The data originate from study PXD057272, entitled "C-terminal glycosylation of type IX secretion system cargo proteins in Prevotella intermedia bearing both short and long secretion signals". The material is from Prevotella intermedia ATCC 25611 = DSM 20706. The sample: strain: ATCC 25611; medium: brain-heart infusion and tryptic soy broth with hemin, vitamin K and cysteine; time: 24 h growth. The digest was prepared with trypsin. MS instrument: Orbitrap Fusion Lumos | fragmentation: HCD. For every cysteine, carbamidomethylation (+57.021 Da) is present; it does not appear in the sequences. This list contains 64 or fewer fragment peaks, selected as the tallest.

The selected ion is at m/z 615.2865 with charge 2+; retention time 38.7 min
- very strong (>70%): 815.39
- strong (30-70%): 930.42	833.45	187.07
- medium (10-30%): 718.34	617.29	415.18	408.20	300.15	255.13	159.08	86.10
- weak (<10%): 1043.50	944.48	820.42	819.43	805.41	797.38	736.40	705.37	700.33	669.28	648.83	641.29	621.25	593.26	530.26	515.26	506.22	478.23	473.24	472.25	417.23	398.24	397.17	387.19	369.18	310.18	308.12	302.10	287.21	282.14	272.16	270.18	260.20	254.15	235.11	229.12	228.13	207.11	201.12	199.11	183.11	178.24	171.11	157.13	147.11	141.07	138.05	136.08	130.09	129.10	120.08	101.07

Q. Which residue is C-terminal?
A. Residue: lysine (K).

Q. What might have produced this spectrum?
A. DALDPTSGYYK
Posterior probability: 99%

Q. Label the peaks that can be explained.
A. 86.10: immonium L/I; 129.10: y1-H2O+; 130.09: y1-NH3+; 136.08: immonium Y; 147.11: y1+; 159.08: a2+; 171.11: internal-PT-CO; 187.07: b2+; 199.11: internal-PT; 201.12: internal-LD-CO; 229.12: internal-LD; 272.16: a3+; 282.14: b3-H2O+; 300.15: b3+; 308.12: internal-SGY; 310.18: y2+; 387.19: a4+; 397.17: b4-H2O+; 408.20: y7++; 415.18: b4+; 473.24: y3+; 506.22: internal-PTSGY; 530.26: y4+; 617.29: y5+; 669.28: internal-PTSGYY; 700.33: y6-H2O+; 718.34: y6+; 797.38: y7-H2O+; 815.39: y7+; 930.42: y8+; 1043.50: y9+

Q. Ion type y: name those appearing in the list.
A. y1, y2, y3, y4, y5, y6, y7, y8 and y9.

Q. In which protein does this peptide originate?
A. Thioredoxin (CTM62_03315, A0A2D3L5P3), residues 113 to 123 (shared; other genes: 11).

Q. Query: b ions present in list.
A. b2, b3 and b4.